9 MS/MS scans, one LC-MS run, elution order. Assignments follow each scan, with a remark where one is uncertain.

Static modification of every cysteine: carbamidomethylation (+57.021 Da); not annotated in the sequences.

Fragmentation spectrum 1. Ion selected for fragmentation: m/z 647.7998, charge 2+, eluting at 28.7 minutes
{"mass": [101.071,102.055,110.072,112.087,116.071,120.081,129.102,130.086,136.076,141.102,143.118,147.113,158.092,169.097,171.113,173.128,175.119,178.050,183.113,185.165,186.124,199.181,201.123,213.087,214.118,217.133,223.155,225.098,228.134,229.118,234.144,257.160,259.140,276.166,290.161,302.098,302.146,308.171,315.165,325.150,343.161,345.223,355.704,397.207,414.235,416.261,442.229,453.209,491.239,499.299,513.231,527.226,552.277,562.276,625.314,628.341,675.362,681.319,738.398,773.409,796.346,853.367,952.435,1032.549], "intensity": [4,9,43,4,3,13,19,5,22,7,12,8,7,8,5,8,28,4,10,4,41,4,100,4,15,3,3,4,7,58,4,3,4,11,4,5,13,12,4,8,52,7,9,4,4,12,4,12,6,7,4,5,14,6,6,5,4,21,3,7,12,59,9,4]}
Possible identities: none found

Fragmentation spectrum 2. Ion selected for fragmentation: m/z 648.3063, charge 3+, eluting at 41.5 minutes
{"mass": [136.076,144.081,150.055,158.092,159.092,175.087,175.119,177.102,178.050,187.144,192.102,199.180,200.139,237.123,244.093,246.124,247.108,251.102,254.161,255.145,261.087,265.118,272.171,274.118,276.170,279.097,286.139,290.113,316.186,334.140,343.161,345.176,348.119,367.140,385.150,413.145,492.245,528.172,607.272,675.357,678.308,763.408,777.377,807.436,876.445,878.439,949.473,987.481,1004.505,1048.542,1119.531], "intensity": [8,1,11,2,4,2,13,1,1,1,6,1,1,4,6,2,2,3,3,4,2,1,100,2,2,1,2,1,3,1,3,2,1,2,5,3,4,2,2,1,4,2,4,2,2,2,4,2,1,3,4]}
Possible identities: not identified

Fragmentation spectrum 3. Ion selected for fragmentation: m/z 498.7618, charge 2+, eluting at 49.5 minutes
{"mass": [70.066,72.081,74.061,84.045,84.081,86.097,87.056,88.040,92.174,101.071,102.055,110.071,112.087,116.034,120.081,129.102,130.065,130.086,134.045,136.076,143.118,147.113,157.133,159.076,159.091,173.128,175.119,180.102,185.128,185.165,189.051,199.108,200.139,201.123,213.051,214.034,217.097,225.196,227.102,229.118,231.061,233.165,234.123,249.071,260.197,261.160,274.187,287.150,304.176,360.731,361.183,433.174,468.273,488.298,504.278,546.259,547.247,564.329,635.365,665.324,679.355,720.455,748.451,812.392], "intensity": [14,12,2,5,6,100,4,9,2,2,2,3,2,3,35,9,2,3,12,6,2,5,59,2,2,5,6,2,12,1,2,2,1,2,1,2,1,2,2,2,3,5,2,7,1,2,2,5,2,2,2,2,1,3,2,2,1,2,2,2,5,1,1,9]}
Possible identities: unassigned

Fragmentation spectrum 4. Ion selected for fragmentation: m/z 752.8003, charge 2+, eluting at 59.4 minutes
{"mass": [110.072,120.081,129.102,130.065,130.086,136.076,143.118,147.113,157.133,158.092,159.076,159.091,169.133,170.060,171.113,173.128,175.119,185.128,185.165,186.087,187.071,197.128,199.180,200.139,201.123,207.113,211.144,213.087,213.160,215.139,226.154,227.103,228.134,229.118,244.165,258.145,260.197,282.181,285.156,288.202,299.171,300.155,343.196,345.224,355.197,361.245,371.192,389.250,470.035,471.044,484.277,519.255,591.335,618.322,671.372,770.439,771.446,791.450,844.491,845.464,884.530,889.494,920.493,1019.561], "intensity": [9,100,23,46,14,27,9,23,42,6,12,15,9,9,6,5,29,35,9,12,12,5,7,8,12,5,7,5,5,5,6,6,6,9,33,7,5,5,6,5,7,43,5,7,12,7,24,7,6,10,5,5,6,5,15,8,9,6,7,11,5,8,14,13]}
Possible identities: none found
Part of the spectrum fits: ALDALVETVTETLK/2 at m/z 751.92, with y1 147.113, b2 185.128, y2 260.197, b3 300.155, y3 361.245, b4 371.192, b5 484.277, y5 591.335, y7 791.450, y8 920.493, y9 1019.561

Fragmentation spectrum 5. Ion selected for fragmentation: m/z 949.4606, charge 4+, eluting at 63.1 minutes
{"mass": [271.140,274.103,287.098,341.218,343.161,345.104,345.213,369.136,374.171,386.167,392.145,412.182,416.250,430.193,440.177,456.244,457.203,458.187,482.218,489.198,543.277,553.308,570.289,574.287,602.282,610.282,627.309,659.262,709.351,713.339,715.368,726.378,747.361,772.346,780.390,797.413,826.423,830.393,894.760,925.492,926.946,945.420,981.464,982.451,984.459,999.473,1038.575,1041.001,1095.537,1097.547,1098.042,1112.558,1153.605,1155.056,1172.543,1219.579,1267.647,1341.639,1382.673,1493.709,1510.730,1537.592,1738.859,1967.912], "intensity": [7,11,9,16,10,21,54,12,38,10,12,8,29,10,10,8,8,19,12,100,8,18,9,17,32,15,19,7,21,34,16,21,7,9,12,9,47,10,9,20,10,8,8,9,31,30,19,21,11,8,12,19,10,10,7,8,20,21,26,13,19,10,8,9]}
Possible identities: no peptide assigned
Part of the spectrum fits: NIIDNGVASDIPFEDLIDDNIQDNDLVLCHAPTK/4 at m/z 949.21, with b3 341.218, y3 345.213, y4 416.250, b4 456.244, y5 553.308, b5 570.289, b6 627.309, y6 713.339, b7 726.378, b8 797.413, y7 826.423, y8 925.492, b10 999.473, y9 1038.575, b11 1112.558, y10 1153.605, y11 1267.647, y12 1382.673, y13 1510.730, y17 1967.912

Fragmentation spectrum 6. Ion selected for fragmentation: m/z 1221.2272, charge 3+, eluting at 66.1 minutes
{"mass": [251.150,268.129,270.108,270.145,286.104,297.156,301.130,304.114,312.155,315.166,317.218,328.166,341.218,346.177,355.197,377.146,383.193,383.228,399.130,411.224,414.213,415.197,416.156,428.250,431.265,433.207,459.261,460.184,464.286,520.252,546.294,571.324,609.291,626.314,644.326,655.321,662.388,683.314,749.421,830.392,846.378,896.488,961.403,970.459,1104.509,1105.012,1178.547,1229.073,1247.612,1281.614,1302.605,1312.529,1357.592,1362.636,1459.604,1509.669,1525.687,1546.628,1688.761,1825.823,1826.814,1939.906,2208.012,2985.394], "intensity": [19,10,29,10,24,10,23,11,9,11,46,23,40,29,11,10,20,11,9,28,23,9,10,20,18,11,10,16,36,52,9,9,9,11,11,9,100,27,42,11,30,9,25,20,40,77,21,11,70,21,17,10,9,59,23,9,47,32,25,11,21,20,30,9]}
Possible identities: unidentified

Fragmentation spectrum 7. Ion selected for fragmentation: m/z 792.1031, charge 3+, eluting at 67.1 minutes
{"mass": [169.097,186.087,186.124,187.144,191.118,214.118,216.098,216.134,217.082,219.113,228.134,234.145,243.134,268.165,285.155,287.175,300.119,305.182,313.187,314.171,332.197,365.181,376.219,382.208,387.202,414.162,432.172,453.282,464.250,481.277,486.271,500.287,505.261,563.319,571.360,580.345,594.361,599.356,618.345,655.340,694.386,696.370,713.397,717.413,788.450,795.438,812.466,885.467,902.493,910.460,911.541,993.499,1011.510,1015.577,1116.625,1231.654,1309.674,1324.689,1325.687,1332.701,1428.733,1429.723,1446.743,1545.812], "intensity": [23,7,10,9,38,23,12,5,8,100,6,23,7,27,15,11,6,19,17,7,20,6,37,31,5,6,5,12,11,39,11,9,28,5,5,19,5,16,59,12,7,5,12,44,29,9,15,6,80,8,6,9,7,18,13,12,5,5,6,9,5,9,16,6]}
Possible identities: not identified

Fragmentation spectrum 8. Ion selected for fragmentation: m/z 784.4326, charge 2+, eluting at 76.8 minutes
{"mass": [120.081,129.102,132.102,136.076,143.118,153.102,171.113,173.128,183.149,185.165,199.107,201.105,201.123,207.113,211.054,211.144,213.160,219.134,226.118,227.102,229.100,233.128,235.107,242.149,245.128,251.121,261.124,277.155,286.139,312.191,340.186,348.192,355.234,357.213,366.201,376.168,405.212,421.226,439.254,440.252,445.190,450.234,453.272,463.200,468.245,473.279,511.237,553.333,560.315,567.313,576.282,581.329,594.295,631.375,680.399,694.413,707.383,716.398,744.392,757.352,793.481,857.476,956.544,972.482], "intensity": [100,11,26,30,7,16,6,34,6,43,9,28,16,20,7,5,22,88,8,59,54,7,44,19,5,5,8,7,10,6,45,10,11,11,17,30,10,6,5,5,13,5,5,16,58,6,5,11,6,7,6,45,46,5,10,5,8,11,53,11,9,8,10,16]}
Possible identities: none found

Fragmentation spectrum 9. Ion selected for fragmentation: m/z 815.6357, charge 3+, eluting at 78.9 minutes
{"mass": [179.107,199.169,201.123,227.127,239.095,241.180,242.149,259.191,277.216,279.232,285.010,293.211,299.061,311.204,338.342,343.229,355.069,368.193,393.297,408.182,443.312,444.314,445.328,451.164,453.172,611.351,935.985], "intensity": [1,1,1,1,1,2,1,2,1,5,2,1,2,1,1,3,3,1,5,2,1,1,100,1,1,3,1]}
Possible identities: unassigned

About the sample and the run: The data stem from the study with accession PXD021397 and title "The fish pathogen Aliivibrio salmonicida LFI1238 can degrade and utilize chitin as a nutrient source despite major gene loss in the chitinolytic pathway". Taxonomy: Aliivibrio salmonicida LFI1238. Sample details: strain: LFI1238; medium: minimal medium with 1% beta-chitin as sole carbon source; time: mid-exponential phase. Protein digestion was performed with trypsin. The instrument in this experiment was Q Exactive; ions were fragmented by HCD.